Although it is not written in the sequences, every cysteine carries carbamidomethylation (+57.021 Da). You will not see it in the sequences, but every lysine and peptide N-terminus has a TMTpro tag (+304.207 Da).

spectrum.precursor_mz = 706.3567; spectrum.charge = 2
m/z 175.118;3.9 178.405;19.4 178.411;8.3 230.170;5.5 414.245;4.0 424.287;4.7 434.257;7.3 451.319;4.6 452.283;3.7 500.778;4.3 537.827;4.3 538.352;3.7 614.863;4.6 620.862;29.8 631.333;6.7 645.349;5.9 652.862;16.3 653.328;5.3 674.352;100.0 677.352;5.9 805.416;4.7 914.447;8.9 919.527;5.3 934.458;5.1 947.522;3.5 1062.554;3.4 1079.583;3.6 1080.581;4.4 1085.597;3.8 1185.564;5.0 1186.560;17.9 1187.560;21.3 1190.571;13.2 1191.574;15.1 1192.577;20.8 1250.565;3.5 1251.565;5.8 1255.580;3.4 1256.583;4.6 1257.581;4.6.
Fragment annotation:
y1 175.118
b1 434.257
b3 677.352
b4 805.416
b5 934.458
y4-CH4SO 414.245
y8-CH4SO 914.447
parent-CH4SO^2+ 674.352
Top hit: EWGQEM[Oxidation]VGR
Confidence: good
Other candidates: none in contention
Modified residues: oxidation on M6
Elemental formula: C54[13C]7H95N15[15N]2O19S
Bond coverage: 5 of 8
From protein: Synaptic vesicle 2-related protein (SVOP, Q8N4V2)
Protein positions: 524-532
Measured neutral mass: 1410.699 Da
Order taken from the database: W2-G3, M6-G8

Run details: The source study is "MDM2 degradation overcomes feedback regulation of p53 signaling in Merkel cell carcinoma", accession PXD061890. The origin of the sample is Homo sapiens. Digestion: trypsin. Data were collected with HCD fragmentation on Orbitrap Fusion Lumos.